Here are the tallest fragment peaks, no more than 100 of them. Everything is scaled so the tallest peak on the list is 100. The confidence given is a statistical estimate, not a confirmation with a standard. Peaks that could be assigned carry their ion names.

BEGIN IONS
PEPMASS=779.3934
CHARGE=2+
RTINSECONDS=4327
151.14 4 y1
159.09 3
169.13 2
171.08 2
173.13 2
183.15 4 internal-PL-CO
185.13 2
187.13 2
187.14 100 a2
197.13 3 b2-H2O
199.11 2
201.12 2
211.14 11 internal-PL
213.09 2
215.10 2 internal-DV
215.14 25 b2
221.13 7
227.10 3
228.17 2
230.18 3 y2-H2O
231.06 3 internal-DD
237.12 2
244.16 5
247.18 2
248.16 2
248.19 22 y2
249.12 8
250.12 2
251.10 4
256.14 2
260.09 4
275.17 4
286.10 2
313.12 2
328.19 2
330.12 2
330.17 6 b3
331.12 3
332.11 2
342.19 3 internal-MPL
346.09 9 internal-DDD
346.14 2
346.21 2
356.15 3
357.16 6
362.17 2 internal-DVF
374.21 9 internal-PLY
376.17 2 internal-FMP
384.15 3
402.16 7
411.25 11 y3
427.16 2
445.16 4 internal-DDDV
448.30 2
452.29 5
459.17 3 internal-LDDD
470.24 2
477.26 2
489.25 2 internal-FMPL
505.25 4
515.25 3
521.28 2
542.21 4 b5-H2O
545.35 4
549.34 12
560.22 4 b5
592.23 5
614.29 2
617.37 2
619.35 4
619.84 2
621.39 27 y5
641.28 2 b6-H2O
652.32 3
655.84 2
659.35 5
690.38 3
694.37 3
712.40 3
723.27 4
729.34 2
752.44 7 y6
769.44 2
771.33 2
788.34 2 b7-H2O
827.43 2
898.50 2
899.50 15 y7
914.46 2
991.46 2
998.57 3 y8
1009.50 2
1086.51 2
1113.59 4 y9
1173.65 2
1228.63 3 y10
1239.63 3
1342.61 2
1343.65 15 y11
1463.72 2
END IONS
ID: TLDDDVFMPLYPK(+4.03), probability 0.99
Mods: a SILAC label on K13 | Chemical formula: C72H104[2H]4N14O22S | Precursor error: -0.8 ppm | Intensity explained: 61% | Bonds covered: 10 of 12 | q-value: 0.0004 | Protein: PAX3- and PAX7-binding protein 1 (PAXBP1, Q9Y5B6) | Position in protein: 743-755 | Taxon: Homo sapiens | Measured neutral mass: 1556.772 Da

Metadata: The sample was prepared from Homo sapiens. Conditions of this sample: strain: HAP1; material: cells; dose: 5 µM; time: 4 hours; extract: diGly (ubiquitin remnant) peptide enrichment. Proteins were cut into peptides with trypsin. Precursors were fragmented using HCD; instrument: Q Exactive Plus.